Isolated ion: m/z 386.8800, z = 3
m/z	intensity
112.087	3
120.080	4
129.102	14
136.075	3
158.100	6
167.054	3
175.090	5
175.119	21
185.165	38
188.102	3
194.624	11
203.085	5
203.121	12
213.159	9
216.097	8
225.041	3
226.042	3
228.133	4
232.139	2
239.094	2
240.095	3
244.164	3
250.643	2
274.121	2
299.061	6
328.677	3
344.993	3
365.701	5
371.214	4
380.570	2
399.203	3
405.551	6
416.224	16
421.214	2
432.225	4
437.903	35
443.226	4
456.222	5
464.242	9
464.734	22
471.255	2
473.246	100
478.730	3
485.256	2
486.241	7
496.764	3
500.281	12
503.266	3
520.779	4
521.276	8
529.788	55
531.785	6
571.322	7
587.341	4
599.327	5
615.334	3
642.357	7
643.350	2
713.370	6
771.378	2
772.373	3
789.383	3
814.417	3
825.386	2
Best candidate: VLNTNIDGRR at M+1 0.90
Mods: none
Formula: C47H84N18O16
Explained intensity: 63%
From protein: Small ribosomal subunit protein uS13 (RPS18, P62269)
Taxon: Homo sapiens
Stretches of unproven order: N5-I6, G8-R9
Fragment ions:
473.246 y(8)^2
529.788 y(9)^2
185.165 a(2)
464.734 y(8)-17^2
175.119 y(1)
416.224 y(7)^2
194.624 y(3)^2
464.242 y(8)-18^2
213.159 b(2)
216.097 internal-NT
521.276 y(9)-17^2
486.241 y(4)-17
713.370 y(6)-17
599.327 y(5)-17
365.701 y(6)^2
371.214 y(3)-17
520.779 y(9)-18^2
228.133 internal-LN
443.226 internal-LNTN
188.102 internal-NT-28
503.266 y(4)
112.087 imm(R-17)
814.417 y(7)-17
485.256 y(4)-18

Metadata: The sample originates from Homo sapiens. Digestion enzyme: trypsin. Fragmentation was done with HCD.